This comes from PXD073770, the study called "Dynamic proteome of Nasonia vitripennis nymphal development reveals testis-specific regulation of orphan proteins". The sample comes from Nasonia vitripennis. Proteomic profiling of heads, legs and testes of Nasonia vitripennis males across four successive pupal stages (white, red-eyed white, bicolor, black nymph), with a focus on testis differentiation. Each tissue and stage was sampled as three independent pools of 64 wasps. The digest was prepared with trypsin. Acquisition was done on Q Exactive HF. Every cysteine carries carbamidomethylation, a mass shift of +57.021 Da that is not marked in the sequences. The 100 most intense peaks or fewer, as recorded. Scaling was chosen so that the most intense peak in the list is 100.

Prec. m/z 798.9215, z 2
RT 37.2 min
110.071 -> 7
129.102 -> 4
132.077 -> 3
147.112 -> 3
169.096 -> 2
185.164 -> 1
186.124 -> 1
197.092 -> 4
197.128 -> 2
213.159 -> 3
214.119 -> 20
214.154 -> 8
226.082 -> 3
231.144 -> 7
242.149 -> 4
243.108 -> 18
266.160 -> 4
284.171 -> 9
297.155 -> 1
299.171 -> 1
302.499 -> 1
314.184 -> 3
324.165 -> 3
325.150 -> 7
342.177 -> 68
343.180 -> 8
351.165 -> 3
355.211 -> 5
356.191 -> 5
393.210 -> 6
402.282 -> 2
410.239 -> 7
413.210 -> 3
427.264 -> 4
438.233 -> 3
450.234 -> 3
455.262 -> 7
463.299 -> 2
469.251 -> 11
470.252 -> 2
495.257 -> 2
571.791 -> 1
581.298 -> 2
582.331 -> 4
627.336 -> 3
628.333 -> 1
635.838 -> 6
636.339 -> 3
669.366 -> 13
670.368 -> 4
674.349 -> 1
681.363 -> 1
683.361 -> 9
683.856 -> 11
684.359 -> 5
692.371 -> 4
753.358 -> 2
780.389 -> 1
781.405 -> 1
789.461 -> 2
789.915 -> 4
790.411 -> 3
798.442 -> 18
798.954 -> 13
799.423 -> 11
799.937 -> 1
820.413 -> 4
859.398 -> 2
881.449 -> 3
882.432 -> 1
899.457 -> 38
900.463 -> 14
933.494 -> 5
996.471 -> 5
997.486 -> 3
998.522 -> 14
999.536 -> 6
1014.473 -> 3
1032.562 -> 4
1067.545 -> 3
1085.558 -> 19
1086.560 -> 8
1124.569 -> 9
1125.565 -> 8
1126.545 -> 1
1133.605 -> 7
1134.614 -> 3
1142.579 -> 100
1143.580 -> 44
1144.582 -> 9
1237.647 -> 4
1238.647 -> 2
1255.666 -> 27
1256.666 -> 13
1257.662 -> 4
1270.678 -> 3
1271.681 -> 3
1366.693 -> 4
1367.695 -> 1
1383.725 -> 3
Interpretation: VNQIGSVTESINAHK
Posterior probability: 99%
Modified residues: none | Chemical formula: C67H113N21O24 | Cleavages seen: 12 of 14 | Measured neutral mass: 1595.828 Da
Peak identities:
1142.58 y11
342.18 b3
1143.58 y11 isotope
899.46 y8
1255.67 y12
214.12 b2
1085.56 y10
243.11 internal NQ
998.52 y9
900.46 y8 isotope
1256.67 y12 isotope
669.37 y6
469.25 y4
683.86 y13-NH3++
683.36 y13-H2O++
1124.57 y11-H2O
284.17 y2
1144.58 y11 2nd isotope
343.18 b3 isotope
214.15 internal QI-CO
1086.56 y10 isotope
1125.57 y11-H2O isotope
325.15 b3-NH3
455.26 b4
110.07 imm(H)
356.19 internal NQI
355.21 y3
684.36 y13-NH3++ isotope
242.15 internal QI
266.16 y2-H2O
789.92 p-H2O++
692.37 y13++
427.26 a4
1257.66 y12 2nd isotope
1366.69 y13-NH3
197.09 b2-NH3
582.33 y5
1237.65 y12-H2O
670.37 y6 isotope
129.10 y1-H2O
997.49 b10-H2O
147.11 y1
1383.73 y13
438.23 b4-NH3
881.45 y8-H2O
790.41 p-H2O++ isotope
314.18 a3
450.23 y8++
324.17 b3-H2O
1067.55 y10-H2O
581.30 b6-H2O
495.26 b5-NH3
1238.65 y12-H2O isotope
470.25 y4 isotope
780.39 y7-H2O
882.43 y8-NH3
186.12 a2
299.17 internal QIG
1367.70 y13-NH3 isotope
681.36 b7-NH3
571.79 y11++